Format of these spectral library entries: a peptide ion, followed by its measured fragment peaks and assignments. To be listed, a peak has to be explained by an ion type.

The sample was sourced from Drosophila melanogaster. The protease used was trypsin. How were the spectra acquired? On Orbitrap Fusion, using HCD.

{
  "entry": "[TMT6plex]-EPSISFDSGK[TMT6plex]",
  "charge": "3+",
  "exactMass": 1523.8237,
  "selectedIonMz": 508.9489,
  "peaks": [[120.081, 72.0, "F immonium"], [175.072, 4.5, "int. DS-CO"], [203.067, 3.5, "int. DS"], [207.113, 38.3, "int. SF-CO"], [217.098, 3.9, "int. SF-H2O"], [230.171, 35.3, "whole tag"], [235.108, 15.9, "int. SF"], [263.103, 13.0, "int. FD"], [331.218, 12.2, "a1"], [350.135, 8.2, "int. SFD"], [359.213, 58.7, "b1"], [376.276, 27.8, "y1"], [433.298, 72.1, "y2"], [456.266, 9.5, "b2"], [502.320, 4.3, "y3-H2O"], [515.304, 16.0, "a3"], [520.330, 93.3, "y3"], [525.288, 27.6, "b3-H2O"], [543.299, 100.0, "b3"], [617.347, 22.3, "y4-H2O"], [628.388, 38.3, "a4"], [635.358, 72.4, "y4"], [638.372, 7.1, "b4-H2O"], [656.383, 50.9, "b4"], [715.421, 8.7, "a5"], [725.405, 49.3, "b5-H2O"], [743.416, 42.4, "b5"], [764.416, 5.3, "y5-H2O"], [782.427, 11.7, "y5"], [851.448, 4.0, "y6-H2O"], [869.460, 6.6, "y6"], [1005.512, 3.5, "b7"]]
}
Confidence: near certain

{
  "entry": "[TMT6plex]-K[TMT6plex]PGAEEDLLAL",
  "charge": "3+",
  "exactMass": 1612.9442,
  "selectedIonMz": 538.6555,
  "peaks": [[132.102, 6.6, "y1"], [203.139, 6.0, "y2"], [230.170, 2.1, "whole tag"], [294.218, 1.7, "b1(2+)"], [406.773, 2.0, "b4(2+)"], [471.295, 4.5, "b5(2+)"], [535.816, 4.4, "b6(2+)"], [544.329, 1.0, "y5"], [584.325, 1.6, "b7-H2O(2+)"], [587.429, 6.0, "b1"], [593.330, 100.0, "b7(2+)"], [599.230, 2.3, "int. PGAEED"], [649.872, 24.6, "b8(2+)"], [706.414, 3.4, "b9(2+)"], [1185.652, 3.6, "b7"]]
}
Confidence: near certain

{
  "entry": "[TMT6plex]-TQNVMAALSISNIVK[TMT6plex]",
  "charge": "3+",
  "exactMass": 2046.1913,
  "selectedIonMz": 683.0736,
  "peaks": [[173.129, 7.9, "int. LS-CO"], [183.113, 3.3, "int. LS-H2O"], [201.123, 8.4, "int. LS"], [202.082, 7.6, "int. SN"], [230.170, 17.9, "whole tag"], [270.145, 4.4, "int. SIS-H2O"], [288.155, 2.8, "int. SIS"], [315.166, 5.2, "int. ISN"], [376.276, 56.1, "y1"], [459.276, 6.7, "b2"], [475.344, 100.0, "y2"], [573.319, 33.6, "b3"], [588.428, 17.8, "y3"], [644.393, 8.5, "a4"], [672.388, 65.5, "b4"], [685.444, 3.1, "y4-NH3"], [702.471, 20.4, "y4"], [772.475, 6.4, "y5-NH3"], [789.503, 35.0, "y5"], [803.429, 37.5, "b5"], [874.466, 39.0, "b6"], [902.588, 6.0, "y6"], [945.503, 52.0, "b7"], [972.593, 4.0, "y7-NH3"], [989.620, 7.8, "y7"], [1058.587, 10.1, "b8"], [1127.608, 17.5, "b9-H2O"], [1128.611, 18.0, "b9-H2O iso1"], [1145.619, 5.4, "b9"], [1146.621, 6.1, "b9 iso1"]]
}
Confidence: near certain